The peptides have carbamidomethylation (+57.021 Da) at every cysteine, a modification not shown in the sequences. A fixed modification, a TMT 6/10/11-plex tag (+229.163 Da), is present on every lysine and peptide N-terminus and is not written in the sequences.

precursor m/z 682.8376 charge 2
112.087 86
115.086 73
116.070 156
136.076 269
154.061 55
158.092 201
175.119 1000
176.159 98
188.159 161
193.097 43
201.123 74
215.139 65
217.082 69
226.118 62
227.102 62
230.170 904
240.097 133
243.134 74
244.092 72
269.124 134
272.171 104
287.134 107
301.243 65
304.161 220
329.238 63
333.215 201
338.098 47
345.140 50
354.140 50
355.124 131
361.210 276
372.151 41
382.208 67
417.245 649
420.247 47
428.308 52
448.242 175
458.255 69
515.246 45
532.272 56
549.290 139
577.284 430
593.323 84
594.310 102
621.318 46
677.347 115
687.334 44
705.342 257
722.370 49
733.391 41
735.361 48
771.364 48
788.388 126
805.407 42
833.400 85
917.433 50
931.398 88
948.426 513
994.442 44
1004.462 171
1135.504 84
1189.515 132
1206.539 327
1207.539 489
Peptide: MSEQQDLER - very high, 99%
Molecular formula: C52[13C]4H94N15[15N]O21S; Matched intensity: 65%; Bond coverage: 8 of 8; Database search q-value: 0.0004; Source protein: Proteasome adapter and scaffold protein ECM29 (ECPAS, Q5VYK3); Residues: 771-779; Organism: Homo sapiens
Explained peaks:
112.09 immonium R-NH3
158.09 y1-NH3
175.12 y1
215.14 LE-CO internal
217.08 SE internal
230.17 tag ion
243.13 LE internal
244.09 QD internal
287.13 y2-NH3
304.16 y2
333.22 a1
345.14 SEQ internal
361.21 b1
372.15 QQD internal
417.25 y3
420.25 a2
448.24 b2
515.25 y4-NH3
532.27 y4
549.29 a3
577.28 b3
677.35 a4
687.33 b4-H2O
705.34 b4
771.36 y6-NH3
788.39 y6
805.41 a5
833.40 b5
917.43 y7
931.40 b6-NH3
948.43 b6
1004.46 y8

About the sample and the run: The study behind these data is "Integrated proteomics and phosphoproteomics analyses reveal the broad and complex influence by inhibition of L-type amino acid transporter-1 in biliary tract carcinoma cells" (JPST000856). Derived from Homo sapiens. Recorded for this sample: strain: KKU-100; material: biliary tract cancer cells; extract: whole proteome. Digestion: trypsin. The instrument used was Q Exactive.